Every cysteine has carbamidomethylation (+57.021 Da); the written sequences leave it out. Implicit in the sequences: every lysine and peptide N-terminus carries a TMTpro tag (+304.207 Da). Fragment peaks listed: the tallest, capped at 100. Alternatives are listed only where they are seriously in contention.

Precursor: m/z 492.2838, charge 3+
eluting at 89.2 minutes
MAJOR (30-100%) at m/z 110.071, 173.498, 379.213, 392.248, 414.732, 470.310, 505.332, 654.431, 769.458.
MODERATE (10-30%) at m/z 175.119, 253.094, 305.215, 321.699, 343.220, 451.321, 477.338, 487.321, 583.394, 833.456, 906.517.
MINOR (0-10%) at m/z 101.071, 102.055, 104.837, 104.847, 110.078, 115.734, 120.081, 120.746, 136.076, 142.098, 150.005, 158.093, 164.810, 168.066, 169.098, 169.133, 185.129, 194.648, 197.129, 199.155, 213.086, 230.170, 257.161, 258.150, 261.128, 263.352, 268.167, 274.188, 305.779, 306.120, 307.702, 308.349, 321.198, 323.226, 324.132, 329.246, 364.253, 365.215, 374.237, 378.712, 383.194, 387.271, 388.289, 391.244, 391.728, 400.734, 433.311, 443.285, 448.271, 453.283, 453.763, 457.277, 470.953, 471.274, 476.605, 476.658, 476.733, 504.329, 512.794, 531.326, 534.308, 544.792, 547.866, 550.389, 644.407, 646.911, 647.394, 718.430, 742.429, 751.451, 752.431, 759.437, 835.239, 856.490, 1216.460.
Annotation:
  175.119 y1 +R
  274.188 y2 +V
  387.271 y3 +I
  534.308 y4 +M(+15.99)
  647.394 y5 +I
  718.430 y6 +A
  833.456 y7 +D
  392.248 b1 +S
  505.332 b2 +L
  321.699 b3++ +H
  379.213 b4++ +D
  414.732 b5++ +A
  471.274 b6++ +I
  544.792 b7++ +M(+15.99)
  158.093 y1-NH3
  257.161 y2-NH3
  470.310 y4-CH4SO
  583.394 y5-CH4SO
  654.431 y6-CH4SO
  769.458 y7-CH4SO
  906.517 y8-CH4SO
  487.321 b2-H2O
  364.253 a1
  477.338 a2
  470.953 precursor-CH4SO+++
  185.129 internal AI
  253.094 internal HD
  261.128 internal IM(+15.99)
  324.132 internal HDA
  110.071 H immonium
  305.215 whole tag
Peptide: SLHDAIM(+15.99)IVR (prob. 99%)
Modified residues: oxidation on M7
Formula: C58[13C]7H112N16[15N]2O18S
Calculated monoisotopic mass: 1473.8298 Da
Error: -0.2 ppm
Source protein: T-complex protein 1 subunit eta (Cct7, P80313)
Residues: 388-397
Neutral mass: 1473.830 Da

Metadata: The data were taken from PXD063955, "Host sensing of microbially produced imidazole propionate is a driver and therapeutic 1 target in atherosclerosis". Taxon: Mus musculus. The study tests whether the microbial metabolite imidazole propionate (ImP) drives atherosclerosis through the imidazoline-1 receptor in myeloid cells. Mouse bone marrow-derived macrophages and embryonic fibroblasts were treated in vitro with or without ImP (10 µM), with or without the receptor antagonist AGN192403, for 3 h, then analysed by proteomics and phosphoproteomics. Enzyme: trypsin. Setup: Orbitrap Fusion, HCD.